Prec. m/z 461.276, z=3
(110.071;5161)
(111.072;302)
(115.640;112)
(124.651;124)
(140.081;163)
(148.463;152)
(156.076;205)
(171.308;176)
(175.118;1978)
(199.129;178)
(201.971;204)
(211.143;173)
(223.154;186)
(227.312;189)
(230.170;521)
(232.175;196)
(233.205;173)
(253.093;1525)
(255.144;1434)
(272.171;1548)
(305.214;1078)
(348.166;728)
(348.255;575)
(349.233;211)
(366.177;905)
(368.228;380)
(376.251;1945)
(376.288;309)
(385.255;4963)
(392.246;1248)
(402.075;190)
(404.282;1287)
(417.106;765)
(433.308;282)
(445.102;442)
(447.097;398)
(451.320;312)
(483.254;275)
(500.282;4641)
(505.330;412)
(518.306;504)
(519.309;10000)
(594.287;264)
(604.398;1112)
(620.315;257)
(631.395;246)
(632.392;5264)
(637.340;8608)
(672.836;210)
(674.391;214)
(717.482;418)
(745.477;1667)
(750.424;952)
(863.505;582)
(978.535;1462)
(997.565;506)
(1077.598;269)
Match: (tmtpro)-VDLIHDLPR
Match confidence: 99%
Matched intensity: 82%
Backbone bonds with an ion: 8 of 8
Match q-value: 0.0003
Protein match: Titin (Ttn, A2ASS6)
Measured neutral mass: 1380.806 Da
Stretches of unproven order: none
Assigned peaks: imm(H) 110.07, y1 175.12, internal LP 211.14, internal HD 253.09, y2-17 255.14, y2 272.17, cleaved tag 305.21, internal IHD 366.18, y3-17 368.23, a1 376.29, y3 385.26, b1 404.28, y4-17 483.25, y4 500.28, b2 519.31, a3 604.40, y5-17 620.32, b3 632.39, y5 637.34, a4 717.48, b4 745.48, y6 750.42, y7 863.51, y8 978.54, b6 997.57

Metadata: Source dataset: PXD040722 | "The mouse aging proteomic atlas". The biological material was derived from Mus musculus. Conditions of this sample: strain: C57BL/6J; genotype: wild type; mixed in run: ages 6, 15, 24 and 30 months. Digestion of the proteins employed trypsin. The peptides were measured on Orbitrap Fusion Lumos.